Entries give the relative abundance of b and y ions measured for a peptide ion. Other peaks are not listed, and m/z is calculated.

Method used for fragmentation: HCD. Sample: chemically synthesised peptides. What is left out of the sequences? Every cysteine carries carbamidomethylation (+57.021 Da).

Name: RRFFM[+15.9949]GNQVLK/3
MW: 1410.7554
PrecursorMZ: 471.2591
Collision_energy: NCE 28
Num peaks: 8
147.11 33 y1
260.20 18 y2
359.27 2 y3
377.69 1 b5 2+
527.26 100 b8 2+
576.79 76 b9 2+
633.33 39 b10 2+
658.39 3 y6

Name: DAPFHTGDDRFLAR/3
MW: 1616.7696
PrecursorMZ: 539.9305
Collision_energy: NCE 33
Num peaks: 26
175.12 8 y1
187.07 7 b2
246.16 1 y2
253.66 1 y4 2+
284.12 5 b3
331.71 15 y5 2+
359.24 2 y3
389.22 100 y6 2+
431.19 1 b4
446.74 1 y7 2+
475.25 13 y8 2+
506.31 5 y4
525.77 45 y9 2+
568.25 2 b5
594.30 75 y10 2+
662.41 3 y5
667.83 51 y11 2+
669.30 1 b6
716.36 52 y12 2+
722.34 1 b13 2+
726.32 2 b7
751.88 1 y13 2+
777.44 2 y6
841.35 4 b8
949.48 1 y8
1050.53 1 y9

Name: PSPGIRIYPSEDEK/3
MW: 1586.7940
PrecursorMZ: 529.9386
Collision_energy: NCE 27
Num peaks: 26
147.11 3 y1
185.09 20 b2
276.16 10 y2
304.68 1 b6 2+
339.17 1 b4
352.66 1 y6 2+
361.22 1 b7 2+
391.18 2 y3
442.75 1 b8 2+
452.25 1 b5
491.28 1 b9 2+
520.22 1 y4
534.80 1 b10 2+
568.78 1 y9 2+
599.32 1 b11 2+
607.26 1 y5
625.32 1 y10 2+
653.84 4 y11 2+
656.83 6 b12 2+
702.36 100 y12 2+
704.31 4 y6
721.35 1 b13 2+
745.88 28 y13 2+
867.37 1 y7
884.50 1 b8
980.46 1 y8